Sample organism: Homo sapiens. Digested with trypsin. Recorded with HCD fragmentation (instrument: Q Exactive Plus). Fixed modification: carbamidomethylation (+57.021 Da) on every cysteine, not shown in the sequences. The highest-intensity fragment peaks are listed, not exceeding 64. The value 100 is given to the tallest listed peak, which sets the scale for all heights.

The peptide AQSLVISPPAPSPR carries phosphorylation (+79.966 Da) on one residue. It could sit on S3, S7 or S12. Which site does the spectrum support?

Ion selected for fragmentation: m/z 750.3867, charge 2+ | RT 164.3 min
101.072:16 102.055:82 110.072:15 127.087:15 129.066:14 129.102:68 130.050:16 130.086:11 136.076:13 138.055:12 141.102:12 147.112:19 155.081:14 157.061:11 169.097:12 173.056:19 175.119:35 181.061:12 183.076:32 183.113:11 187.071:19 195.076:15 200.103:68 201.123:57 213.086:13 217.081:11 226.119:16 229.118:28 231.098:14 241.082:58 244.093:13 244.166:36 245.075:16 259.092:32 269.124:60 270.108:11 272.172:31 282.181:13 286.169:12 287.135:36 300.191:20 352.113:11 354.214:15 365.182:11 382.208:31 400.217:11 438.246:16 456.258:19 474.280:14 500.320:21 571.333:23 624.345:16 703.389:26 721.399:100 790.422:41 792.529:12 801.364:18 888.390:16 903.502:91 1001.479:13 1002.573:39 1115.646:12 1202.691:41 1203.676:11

S7 accounts for b3 at 287.135, y8 at 888.390 and y9 at 1001.479, which S3 cannot do. The signal assigned to y4 at 456.258, y6 at 624.345 and y7 at 721.399 is compatible with S7 and not with S12. S7 is the modified position, so the peptide reads AQSLVIS[Phospho]PPAPSPR.

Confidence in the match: near certain
Identified fragments:
721.399 y7
903.502 y9-H3PO4
200.103 b2
269.124 b3-H2O
201.123 SL internal
1202.691 y12-H3PO4
790.422 y8-H3PO4
1002.573 y10-H3PO4
287.135 b3
175.119 y1
183.076 b2-NH3
382.208 b4-H2O
272.172 y2
703.389 y7-H2O
300.191 SLV internal
456.258 y4
438.246 y4-H2O
624.345 y6
101.072 Imm-Q
888.390 y8
282.181 SLV-H2O internal
1001.479 y9
141.102 PA-CO internal
169.097 PA internal
270.108 b3-NH3
183.113 SL-H2O internal
400.217 b4